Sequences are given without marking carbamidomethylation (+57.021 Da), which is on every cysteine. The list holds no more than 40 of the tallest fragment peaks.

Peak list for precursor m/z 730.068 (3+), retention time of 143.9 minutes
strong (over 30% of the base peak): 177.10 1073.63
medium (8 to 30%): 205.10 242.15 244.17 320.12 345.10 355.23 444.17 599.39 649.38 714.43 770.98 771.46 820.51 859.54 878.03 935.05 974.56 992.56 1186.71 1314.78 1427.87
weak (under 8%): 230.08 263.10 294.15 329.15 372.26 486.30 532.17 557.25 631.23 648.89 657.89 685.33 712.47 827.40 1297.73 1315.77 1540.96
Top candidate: GFDDNVLLQIVDFLLNKPK
Chance of being right: 99%
Modifications: none; Intensity explained: 89%
Interpreted peaks: 177.10 is a(2), 205.10 is b(2), 230.08 is internal DN, 242.15 is internal LQ, 244.17 is y(2), 263.10 is internal FD, 320.12 is b(3), 329.15 is internal DNV, 345.10 is internal DDN, 355.23 is y(3)-NH3, 372.26 is y(3), 444.17 is internal DDNV, 486.30 is y(4), 532.17 is b(5)-NH3, 599.39 is y(5), 631.23 is b(6)-NH3, 648.89 is y(11)-H2O++, 649.38 is y(11)-NH3++, 657.89 is y(11)++, 712.47 is y(6), 714.43 is y(12)++, 770.98 is y(13)++, 820.51 is y(14)++, 859.54 is y(7), 935.05 is y(16)++, 974.56 is y(8), 992.56 is y(17)++, 1073.63 is y(9), 1186.71 is y(10), 1297.73 is y(11)-NH3, 1314.78 is y(11), 1427.87 is y(12), 1540.96 is y(13)

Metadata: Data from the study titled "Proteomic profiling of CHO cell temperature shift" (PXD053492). The sample was prepared from Cricetulus griseus. The study asks how lowering culture temperature changes the proteome of a monoclonal antibody-producing CHO-K1 cell line. Shake-flask cultures were grown at 37 °C, and after 48 h some flasks were shifted to 31 °C while the others stayed at 37 °C. Cells were sampled for label-free LC-MS/MS proteomics. The digesting enzyme was trypsin. MS/MS on Orbitrap Eclipse, fragmentation by HCD.